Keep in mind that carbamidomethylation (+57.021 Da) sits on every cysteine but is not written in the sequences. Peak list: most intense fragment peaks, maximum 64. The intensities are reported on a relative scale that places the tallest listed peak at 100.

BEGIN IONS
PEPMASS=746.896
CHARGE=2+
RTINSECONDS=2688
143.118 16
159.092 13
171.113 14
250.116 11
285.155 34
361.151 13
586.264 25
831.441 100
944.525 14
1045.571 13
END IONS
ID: GLNYTLPMASAQVK
Match confidence: 90%
Could also be: -
Calculated monoisotopic mass: 1491.7755 Da
Cleavages seen: 5 of 13
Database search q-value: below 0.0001
Taxon: Caulobacter vibrioides
Measured neutral mass: 1491.777 Da
Residues whose order the peaks leave open: G1-L2, P7-K14
Peak annotations:
143.118 → a2
171.113 → b2
285.155 → b3
586.264 → PMASAQ internal
831.441 → y8
944.525 → y9
1045.571 → y10

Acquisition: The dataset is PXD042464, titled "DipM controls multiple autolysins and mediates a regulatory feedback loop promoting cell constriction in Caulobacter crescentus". The analysed material came from Caulobacter vibrioides. Sample conditions: strain: NA1000 derivative; material: cells; extract: anti-FLAG co-immunoprecipitation after formaldehyde crosslinking. The peptides come from proteins digested with trypsin. For these measurements the instrument was Q Exactive Plus and fragmentation was done by HCD.